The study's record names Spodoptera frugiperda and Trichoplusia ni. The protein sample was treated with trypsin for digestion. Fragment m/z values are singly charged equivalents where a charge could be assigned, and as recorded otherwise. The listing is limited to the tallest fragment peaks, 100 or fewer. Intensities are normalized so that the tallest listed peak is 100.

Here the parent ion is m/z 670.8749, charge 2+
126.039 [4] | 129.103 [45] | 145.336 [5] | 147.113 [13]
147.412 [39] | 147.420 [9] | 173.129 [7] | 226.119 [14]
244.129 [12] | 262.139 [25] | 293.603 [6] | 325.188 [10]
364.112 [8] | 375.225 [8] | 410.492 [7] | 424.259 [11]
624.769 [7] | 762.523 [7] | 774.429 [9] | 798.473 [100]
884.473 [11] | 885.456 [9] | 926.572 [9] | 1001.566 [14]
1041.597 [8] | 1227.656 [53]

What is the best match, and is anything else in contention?
- IGEDKPINVLDK 0.99

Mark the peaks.
129.103 y1-18, 147.113 y1, 244.129 y2-18, 262.139 y2, 325.188 int PIN, 375.225 y3, 424.259 int PINV, 798.473 y7, 926.572 y8, 1041.597 y9, 1227.656 y11

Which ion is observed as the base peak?
The peak at m/z 798.473 is the ion y7, which here means the last 7 residues (PINVLDK), charge 1+.

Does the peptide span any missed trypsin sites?
The peptide contains none.